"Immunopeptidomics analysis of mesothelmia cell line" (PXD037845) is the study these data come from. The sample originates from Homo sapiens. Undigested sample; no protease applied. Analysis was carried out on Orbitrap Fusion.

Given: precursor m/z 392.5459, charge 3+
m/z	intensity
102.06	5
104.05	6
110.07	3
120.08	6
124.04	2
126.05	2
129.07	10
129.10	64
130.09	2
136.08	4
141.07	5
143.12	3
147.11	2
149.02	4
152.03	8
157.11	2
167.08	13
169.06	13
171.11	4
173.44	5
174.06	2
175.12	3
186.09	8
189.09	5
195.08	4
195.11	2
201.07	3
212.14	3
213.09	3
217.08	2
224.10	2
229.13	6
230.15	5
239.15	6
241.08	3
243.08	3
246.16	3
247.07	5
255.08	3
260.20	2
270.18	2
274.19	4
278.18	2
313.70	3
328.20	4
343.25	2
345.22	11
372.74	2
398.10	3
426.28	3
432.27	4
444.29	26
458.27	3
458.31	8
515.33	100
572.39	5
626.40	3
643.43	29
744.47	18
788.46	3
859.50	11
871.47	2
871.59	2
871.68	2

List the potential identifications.
GQMDTKGLVRA 99%

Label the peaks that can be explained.
y5 515.33, y6 643.43, y7 744.47, b2-NH3 169.06, y3 345.22, y8 859.50, b2 186.09, y4 458.31, y2-NH3 229.13, immonium M 104.05, internal TK 230.15, internal DT-CO 189.09, internal MD 247.07, internal GL 171.11, y3-NH3 328.20, internal GLVR 426.28, internal TK-H2O 212.14, y2 246.16, y6-NH3 2+ 313.70, internal GL-CO 143.12, y6-NH3 626.40, internal GLV 270.18, y7 2+ 372.74, internal DT 217.08

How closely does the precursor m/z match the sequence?
The calculated m/z equals 392.5449; accordingly, the error equals +2.6 ppm.

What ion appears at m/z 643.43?
Ion y6 is the peak at m/z 643.43: the last 6 residues (KGLVRA), charge 1+.

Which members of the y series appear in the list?
y2, y3, y4, y5, y6, y7 and y8.

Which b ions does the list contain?
b2.